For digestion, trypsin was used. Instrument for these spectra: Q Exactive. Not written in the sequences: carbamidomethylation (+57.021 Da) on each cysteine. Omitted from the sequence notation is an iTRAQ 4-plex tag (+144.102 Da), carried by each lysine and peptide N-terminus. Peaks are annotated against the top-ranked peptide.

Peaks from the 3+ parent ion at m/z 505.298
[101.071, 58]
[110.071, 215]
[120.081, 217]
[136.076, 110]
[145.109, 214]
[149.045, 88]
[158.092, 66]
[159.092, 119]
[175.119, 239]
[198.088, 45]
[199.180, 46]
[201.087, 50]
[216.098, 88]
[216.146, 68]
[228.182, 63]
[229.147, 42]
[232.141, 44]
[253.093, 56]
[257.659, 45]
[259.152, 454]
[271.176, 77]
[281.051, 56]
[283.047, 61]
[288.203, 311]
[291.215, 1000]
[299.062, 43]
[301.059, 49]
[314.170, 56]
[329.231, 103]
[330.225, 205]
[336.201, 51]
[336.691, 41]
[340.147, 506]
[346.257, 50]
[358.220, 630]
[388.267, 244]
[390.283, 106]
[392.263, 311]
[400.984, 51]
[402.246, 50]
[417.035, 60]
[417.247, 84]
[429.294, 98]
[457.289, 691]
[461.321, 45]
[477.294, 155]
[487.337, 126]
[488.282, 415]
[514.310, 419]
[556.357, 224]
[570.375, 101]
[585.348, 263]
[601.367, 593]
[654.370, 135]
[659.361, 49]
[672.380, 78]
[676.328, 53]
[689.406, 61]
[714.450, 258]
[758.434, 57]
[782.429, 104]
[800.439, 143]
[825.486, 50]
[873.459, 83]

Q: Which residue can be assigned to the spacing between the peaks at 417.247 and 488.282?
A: gap=71.035; residue=alanine (A); residue mass=71.037

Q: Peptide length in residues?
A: Peptide length = 13 residues.

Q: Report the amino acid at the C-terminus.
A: Arginine, i.e. R.

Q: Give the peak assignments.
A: {"101.07": "Imm-Q", "145.11": "cleaved tag", "158.09": "y1-NH3", "175.12": "y1", "198.09": "internal GAS-H2O", "216.10": "internal GAS", "216.15": "b1", "271.18": "y2-NH3", "288.20": "y2", "314.17": "internal IAE", "329.23": "b2", "417.25": "y3", "429.29": "a3", "457.29": "b3", "488.28": "y4", "514.31": "b4", "585.35": "b5", "601.37": "y5", "654.37": "b6-H2O", "672.38": "b6", "714.45": "y6", "782.43": "b7-H2O", "800.44": "b7", "825.49": "y7-NH3"}

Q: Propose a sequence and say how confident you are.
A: {"ALQGASQIIAEIR": "99%"}

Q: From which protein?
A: Dynamin-1-like protein (Dnm1l, Q8K1M6), residues 719 to 731.

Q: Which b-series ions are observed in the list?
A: b1, b2, b3, b4, b5, b6 and b7.